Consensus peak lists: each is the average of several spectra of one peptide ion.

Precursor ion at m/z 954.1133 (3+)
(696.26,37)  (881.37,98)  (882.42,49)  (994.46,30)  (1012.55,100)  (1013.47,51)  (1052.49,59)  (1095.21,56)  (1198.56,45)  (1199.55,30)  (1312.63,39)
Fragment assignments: 696.26 is y5; 881.37 is y7; 994.46 is y8; 1198.56 is y10; 1312.63 is y11; 1095.21 is y19++; 882.42 is y7 iso1; 1199.55 is y10 iso1
Potential peptides:
* INSVEEGIHHC[+57.0215]NASNFGLQGC[+57.0215]IFTR: highly likely
Formula: C121H186N38O39S2; Calculated monoisotopic mass: 2859.3181 Da; Cleavages seen: 6 of 24; Protein match: NADP-dependent glyceraldehyde-3-phosphate dehydrogenase (GPN1, Q43272); Position in protein: 404-428; Residues whose order the peaks leave open: I1-E6, G7-S14, F16-G17, Q19-G20, C21-R25

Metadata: The sample analysed here came from Zea mays. Peptides were fragmented with HCD. The fragment scans are low resolution (about ±0.5 m/z).